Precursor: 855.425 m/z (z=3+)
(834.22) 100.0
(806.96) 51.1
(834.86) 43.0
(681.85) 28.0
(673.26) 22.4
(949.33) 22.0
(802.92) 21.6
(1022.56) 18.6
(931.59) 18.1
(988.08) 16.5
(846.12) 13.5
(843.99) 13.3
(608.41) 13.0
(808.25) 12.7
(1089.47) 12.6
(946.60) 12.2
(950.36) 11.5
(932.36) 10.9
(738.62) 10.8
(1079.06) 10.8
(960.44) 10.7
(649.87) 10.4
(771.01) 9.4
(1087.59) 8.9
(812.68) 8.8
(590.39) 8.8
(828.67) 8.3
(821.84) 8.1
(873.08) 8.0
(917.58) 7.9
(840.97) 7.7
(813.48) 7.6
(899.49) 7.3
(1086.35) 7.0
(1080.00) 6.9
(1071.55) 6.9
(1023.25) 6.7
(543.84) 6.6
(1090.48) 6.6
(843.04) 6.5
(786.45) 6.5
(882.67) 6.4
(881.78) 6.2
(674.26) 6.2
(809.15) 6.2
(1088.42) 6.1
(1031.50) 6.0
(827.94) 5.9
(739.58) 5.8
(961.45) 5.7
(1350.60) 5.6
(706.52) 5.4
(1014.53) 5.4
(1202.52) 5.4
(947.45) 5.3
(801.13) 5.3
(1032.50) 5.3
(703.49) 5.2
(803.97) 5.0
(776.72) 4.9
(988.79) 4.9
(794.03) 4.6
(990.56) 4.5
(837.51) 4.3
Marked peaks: b9²⁺ at 543.84 | y5 at 590.39 | b10²⁺ at 608.41 | b6 at 673.26 | b6 iso1 at 674.26 | b11²⁺ at 681.85 | y6 at 703.49 | b12²⁺ at 738.62 | b7 at 786.45 | b13²⁺ at 802.92 | b21³⁺ at 806.96 | y14²⁺ at 808.25 | y21³⁺ at 821.84 | b15-H2O²⁺ at 873.08 | b16²⁺ at 931.59 | y16²⁺ at 946.60 | b8 at 949.33 | b8 iso1 at 950.36 | y9 at 960.44 | y9 iso1 at 961.45 | b17²⁺ at 988.08 | b18-H2O²⁺ at 1022.56 | b18²⁺ at 1031.50 | y10-H2O at 1071.55 | b19-H2O²⁺ at 1079.06 | b9 at 1086.35 | y10 or y19²⁺ at 1089.47 | y11 at 1202.52
Proposed sequence: TREGNDLYHEM[Oxidation]IETGVISLKDK 0.99
Modifications: oxidation on M11; Molecular formula: C109H178N30O39S; Calculated mass: 2563.2588 Da; Intensity explained: 49%; From protein: ATP synthase subunit beta (BEMITA_LOCUS2140, A0A9P0A2J4); Location: 232-253; Protein's organism: Bemisia tabaci

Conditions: In terms of species, the sample is from Bemisia tabaci. Adults ground in liquid nitrogen, TCA-acetone precipitation, urea solubilisation, DTT reduction, MMTS blocking, trypsin digestion, SPE desalting; nanoLC C18 on LTQ Orbitrap Velos, top-10 DDA, triplicate injections with blanks. The sample: material: whole adult insects; medium: cotton seedlings. Digestion of the proteins employed trypsin. Spectrometer: LTQ Orbitrap Velos. Fragments were measured at unit resolution, so match them within 0.5 m/z.